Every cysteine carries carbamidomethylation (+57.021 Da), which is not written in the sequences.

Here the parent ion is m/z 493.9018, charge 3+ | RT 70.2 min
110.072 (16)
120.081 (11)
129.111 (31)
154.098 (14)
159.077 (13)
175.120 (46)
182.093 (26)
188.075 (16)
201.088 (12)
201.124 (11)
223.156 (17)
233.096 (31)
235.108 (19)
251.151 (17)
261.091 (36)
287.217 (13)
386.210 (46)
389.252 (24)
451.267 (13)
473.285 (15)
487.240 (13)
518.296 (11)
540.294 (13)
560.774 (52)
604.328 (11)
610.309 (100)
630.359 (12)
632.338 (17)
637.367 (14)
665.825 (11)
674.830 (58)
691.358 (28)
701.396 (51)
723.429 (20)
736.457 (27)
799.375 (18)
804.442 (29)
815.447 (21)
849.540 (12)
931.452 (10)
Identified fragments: y1 175.120, y6++ 386.210, y8++ 487.240, y9++ 560.774, y10++ 610.309, y11++ 674.830, b2 261.091, y11-H2O++ 665.825, a2 233.096, internal FS 235.108, F immonium 120.081
Candidates:
1. MEVFSDERPVDR | 0.99
Modified residues: none | Calculated mass: 1478.6824 Da | Precursor error: +0.8 ppm | Backbone bonds with an ion: 6 of 11 | Protein: histidine kinase (ntrB, Q2K8V3) | Residues: 196-207 | Measured neutral mass: 1478.684 Da | Stretches of unproven order: S5-D6, E7-D11
Probably co-isolated: VTLHVSPDNETIR/3 at m/z 494.26, with b2 201.124, y3 389.252, b4 451.267, y4 518.296, y5 632.338, b6 637.367, y8 931.452

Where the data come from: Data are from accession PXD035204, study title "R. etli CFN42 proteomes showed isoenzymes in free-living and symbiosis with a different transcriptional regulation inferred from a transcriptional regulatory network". The sample derives from Rhizobium etli CFN 42. The sample: strain: CFN42; material: free-living cells; setting: free-living culture; time: 6 h growth; medium: minimal medium with ammonium chloride and succinate. Digestion: trypsin. Tandem mass spectra were obtained on LTQ by means of HCD fragmentation.